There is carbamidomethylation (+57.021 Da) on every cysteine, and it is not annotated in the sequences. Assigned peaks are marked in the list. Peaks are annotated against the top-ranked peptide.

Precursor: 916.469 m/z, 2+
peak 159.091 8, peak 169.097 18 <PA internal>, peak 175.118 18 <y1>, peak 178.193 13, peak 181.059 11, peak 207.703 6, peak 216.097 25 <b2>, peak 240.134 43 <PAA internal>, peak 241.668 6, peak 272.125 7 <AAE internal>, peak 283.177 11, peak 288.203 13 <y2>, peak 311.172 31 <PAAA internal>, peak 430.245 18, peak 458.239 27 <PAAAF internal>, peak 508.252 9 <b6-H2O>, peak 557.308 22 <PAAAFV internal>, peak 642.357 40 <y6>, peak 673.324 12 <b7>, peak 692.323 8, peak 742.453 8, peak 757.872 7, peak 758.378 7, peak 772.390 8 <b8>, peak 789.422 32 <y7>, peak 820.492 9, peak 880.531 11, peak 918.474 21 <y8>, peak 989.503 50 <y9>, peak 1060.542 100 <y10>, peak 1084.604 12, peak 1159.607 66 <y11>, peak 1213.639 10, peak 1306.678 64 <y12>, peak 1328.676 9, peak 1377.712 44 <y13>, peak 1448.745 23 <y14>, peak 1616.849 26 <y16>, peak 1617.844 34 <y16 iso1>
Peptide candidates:
1. SQPAAAFVAAEFPGAELR (0.99)
Chemical formula: C83H126N22O25; Bonds covered: 12 of 17; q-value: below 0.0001; Protein match: Phospholipid-transporting ATPase ABCA7 (ABCA7, Q8IZY2); Organism: Homo sapiens; Order not fixed by the main ion series: S1-Q2, P3-A4, P13-E16

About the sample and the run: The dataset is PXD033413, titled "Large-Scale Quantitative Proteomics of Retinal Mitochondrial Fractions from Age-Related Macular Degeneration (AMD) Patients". Sample organism: Homo sapiens. The sample: material: retinal pigment epithelium, organelle-enriched fraction; clinical group: early AMD (Minnesota Grading System stage 2). Digestion of the proteins employed trypsin. Instrument = Orbitrap Fusion Lumos.